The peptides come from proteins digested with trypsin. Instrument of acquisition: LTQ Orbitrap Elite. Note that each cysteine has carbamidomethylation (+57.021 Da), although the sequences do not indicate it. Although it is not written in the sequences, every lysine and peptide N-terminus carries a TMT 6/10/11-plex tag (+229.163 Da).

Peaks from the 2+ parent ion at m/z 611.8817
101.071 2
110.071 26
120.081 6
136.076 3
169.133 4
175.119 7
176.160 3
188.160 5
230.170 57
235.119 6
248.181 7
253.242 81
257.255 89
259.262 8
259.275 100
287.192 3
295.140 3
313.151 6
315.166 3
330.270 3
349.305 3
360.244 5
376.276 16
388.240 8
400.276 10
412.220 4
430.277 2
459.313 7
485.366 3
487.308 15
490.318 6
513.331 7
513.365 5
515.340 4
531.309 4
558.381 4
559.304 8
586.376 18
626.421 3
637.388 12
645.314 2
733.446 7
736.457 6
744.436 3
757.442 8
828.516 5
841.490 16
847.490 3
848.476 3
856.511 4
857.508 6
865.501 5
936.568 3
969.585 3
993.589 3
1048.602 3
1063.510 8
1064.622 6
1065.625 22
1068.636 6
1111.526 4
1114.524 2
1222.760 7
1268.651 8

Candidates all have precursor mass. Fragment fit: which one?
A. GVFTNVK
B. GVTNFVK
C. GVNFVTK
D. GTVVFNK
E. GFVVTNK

D - GTVVFNK.

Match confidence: 99%
Peaks accounted for:
y1	376.276
y2	490.318
y3	637.388
y4	736.457
y6	936.568
b1	287.192
b2	388.240
b3	487.308
b4	586.376
b5	733.446
b6	847.490
a2	360.244
a3	459.313
a4	558.381
p	1222.760
immonium F	120.081
cleaved tag	230.170